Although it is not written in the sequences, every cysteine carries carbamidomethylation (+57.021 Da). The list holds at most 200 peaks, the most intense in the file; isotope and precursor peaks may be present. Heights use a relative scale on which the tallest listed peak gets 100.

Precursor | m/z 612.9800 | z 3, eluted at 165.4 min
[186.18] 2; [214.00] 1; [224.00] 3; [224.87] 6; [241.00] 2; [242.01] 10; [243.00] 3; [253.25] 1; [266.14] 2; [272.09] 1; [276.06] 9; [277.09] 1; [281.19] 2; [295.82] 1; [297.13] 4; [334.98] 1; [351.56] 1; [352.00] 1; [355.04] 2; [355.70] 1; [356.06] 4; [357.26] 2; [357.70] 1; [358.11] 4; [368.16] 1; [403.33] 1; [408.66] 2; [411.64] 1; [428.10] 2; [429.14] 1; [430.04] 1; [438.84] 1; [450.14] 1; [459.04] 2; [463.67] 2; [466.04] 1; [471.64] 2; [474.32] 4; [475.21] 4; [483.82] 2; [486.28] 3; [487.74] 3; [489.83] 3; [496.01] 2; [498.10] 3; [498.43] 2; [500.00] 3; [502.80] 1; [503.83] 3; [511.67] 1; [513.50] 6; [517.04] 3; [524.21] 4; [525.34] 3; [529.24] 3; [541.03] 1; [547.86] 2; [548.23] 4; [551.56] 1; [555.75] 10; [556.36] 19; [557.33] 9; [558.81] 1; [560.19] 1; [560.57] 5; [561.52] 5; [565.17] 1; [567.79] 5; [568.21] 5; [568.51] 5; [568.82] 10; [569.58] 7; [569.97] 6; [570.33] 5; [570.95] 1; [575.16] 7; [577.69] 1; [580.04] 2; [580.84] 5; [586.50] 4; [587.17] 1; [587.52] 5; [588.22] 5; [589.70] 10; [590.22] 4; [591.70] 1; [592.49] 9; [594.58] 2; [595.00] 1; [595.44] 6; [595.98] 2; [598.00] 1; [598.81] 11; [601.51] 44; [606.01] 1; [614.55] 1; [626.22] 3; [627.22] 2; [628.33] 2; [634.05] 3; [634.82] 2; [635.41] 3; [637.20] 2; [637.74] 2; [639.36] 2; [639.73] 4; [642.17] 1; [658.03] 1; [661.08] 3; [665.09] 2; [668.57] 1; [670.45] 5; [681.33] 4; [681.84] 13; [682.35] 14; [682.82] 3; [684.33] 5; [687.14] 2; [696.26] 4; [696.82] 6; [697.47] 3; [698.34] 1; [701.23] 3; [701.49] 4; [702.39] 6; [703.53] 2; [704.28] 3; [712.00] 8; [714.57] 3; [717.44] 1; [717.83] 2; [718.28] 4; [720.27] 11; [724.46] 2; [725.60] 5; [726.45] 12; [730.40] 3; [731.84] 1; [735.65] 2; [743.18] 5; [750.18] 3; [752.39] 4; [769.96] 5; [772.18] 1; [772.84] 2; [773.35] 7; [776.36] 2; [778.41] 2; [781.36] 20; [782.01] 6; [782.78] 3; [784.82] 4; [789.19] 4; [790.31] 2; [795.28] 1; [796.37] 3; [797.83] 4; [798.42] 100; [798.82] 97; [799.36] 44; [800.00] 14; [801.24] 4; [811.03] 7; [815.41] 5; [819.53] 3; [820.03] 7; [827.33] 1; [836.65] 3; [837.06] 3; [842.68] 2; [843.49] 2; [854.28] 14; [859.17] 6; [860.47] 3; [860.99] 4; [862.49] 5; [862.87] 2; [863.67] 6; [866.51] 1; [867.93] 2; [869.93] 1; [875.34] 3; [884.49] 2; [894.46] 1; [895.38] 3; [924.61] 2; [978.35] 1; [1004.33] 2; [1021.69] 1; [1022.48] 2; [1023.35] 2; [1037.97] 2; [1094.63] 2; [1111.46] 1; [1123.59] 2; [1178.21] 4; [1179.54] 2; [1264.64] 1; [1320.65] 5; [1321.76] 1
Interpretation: LQGFNVLSYLSSHDTR
Match confidence: 99%
PTMs: none
Elemental formula: C81H125N23O26
Matched intensity: 17%
Bond coverage: 5 of 15
Species: Escherichia coli
Observed mass: 1835.918 Da
Fragment matches:
242.01  b2
276.06  y2
589.70  y10²⁺
702.39  y6
703.53  y6+i
781.36  b14²⁺
798.42  y14²⁺
815.41  y7

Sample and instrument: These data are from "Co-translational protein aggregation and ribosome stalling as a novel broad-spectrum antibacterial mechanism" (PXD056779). Species sampled: Escherichia coli. Sample conditions: material: cells. Cleavage enzyme: trypsin. Measurements were performed with LTQ Orbitrap Elite as the instrument. The fragment scans are low resolution (about ±0.5 m/z).